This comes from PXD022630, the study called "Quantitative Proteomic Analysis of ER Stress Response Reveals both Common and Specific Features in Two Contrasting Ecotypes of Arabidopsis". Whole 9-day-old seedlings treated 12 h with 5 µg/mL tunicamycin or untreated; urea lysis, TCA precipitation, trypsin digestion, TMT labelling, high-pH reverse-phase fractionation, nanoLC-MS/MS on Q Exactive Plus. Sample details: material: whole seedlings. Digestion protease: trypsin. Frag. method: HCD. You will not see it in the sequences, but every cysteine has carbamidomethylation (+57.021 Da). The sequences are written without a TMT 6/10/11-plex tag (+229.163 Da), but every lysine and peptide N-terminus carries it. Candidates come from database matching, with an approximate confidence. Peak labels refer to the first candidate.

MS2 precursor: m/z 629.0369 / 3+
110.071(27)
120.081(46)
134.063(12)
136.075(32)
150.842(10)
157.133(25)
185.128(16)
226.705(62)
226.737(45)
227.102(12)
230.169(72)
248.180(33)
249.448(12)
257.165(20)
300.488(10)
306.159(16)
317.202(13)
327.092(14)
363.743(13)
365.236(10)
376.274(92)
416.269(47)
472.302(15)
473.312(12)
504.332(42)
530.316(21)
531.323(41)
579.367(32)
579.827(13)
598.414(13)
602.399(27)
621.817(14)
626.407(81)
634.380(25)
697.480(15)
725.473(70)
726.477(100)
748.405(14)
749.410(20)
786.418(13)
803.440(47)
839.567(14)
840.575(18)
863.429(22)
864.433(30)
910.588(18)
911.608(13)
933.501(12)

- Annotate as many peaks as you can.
  376.274 = y1, 504.332 = y2, 748.405 = y4, 863.429 = y5, 317.202 = b1, 416.269 = b2, 626.407 = b4, 725.473 = b5, 598.414 = a4, 697.480 = a5, 230.169 = cleaved tag

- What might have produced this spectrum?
  SVPIVLAIDDEQK (prob. 0.99)

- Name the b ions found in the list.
  b1, b2, b4 and b5.

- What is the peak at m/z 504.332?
  Assignment for m/z 504.332: y2, i.e. the last 2 residues (QK), charge 1+.